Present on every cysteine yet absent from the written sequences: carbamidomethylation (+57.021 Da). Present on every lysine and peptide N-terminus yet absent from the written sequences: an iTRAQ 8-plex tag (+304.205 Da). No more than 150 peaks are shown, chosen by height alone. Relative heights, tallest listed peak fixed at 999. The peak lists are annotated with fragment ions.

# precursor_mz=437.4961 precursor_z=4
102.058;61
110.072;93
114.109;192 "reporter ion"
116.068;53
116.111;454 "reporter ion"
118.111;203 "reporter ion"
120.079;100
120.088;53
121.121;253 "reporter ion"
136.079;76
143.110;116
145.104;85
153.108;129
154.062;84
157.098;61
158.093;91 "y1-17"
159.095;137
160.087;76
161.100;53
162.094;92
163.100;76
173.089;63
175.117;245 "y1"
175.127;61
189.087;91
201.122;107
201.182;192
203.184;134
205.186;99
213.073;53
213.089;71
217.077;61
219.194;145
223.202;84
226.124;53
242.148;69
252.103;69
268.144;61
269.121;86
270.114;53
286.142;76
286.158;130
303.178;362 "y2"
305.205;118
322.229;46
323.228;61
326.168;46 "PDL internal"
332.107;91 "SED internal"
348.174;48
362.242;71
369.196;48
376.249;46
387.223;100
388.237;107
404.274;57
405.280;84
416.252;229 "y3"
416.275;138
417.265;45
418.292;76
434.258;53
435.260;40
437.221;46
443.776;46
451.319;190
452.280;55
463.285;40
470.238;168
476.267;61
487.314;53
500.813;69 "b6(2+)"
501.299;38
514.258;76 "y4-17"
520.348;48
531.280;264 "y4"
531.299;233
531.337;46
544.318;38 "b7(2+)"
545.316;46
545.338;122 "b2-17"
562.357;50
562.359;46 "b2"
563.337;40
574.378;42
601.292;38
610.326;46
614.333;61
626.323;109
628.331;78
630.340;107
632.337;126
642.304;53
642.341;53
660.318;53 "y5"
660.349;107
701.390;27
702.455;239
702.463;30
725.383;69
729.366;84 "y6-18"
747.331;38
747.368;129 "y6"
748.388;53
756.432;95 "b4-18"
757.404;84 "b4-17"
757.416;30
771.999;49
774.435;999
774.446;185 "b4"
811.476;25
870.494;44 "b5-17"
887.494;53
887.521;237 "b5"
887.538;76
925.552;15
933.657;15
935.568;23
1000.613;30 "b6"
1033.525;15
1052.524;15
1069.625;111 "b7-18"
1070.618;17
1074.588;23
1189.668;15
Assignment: TRPDLLSEDLQR
Match confidence: very strong, 99%
Modifications: only the fixed ones
Precursor error: -1.5 ppm
Matched intensity: 32%
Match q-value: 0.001
Taxon: Felis catus
Measured neutral mass: 1745.955 Da
Residues the ladder does not order: T1-R2, P3-D4

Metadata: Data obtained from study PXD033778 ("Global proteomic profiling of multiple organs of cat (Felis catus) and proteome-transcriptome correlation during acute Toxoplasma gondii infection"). Sample origin: Felis catus. Recorded for this sample: time: 7 days post-infection. Enzyme used for proteolysis: trypsin. MS/MS acquired on TripleTOF 5600.